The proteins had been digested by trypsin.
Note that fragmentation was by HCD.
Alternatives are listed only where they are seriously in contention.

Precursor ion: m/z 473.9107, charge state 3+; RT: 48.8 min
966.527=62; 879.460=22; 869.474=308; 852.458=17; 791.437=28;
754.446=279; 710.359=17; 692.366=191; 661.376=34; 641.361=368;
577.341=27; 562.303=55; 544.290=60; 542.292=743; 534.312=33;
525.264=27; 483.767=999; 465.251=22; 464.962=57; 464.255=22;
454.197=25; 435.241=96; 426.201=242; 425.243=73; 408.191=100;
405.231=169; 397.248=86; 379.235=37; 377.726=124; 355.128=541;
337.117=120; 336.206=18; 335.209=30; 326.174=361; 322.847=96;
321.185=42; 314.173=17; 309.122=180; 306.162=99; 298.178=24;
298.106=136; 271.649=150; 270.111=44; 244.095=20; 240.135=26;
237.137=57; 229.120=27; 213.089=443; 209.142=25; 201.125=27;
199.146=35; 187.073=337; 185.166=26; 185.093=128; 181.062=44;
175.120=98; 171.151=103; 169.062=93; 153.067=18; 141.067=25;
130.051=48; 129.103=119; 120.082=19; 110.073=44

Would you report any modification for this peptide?
Modified: yes (cyclisation to pyroglutamate on the N-terminus).

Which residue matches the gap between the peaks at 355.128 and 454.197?
The residue mass of valine (V) is 99.068, which matches the gap of 99.069.

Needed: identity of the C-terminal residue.
Arginine (R)

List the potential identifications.
#1 [-17.0265]-QGEGVPDLVHVMR: 99%

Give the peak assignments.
[(110.073, "Imm-H"), (141.067, "a2"), (169.062, "b2"), (175.120, "y1"), (185.093, "internal PD-CO"), (187.073, "internal GE"), (201.125, "internal DL-CO"), (209.142, "internal VH-CO"), (213.089, "internal PD"), (229.120, "internal DL"), (237.137, "internal VH"), (244.095, "internal GEG"), (270.111, "a3"), (271.649, "y4++"), (298.106, "b3"), (306.162, "y2"), (321.185, "y5++"), (326.174, "internal PDL"), (336.206, "internal VHV"), (337.117, "b4-H2O"), (355.128, "b4"), (377.726, "y6++"), (405.231, "y3"), (425.243, "internal VPDL"), (426.201, "a5"), (435.241, "y7++"), (454.197, "b5"), (465.251, "internal DLVH"), (483.767, "y8++"), (525.264, "y4-NH3"), (542.292, "y4"), (562.303, "internal PDLVH"), (641.361, "y5"), (661.376, "internal PDLVHV"), (710.359, "precursor++"), (754.446, "y6"), (869.474, "y7"), (966.527, "y8")]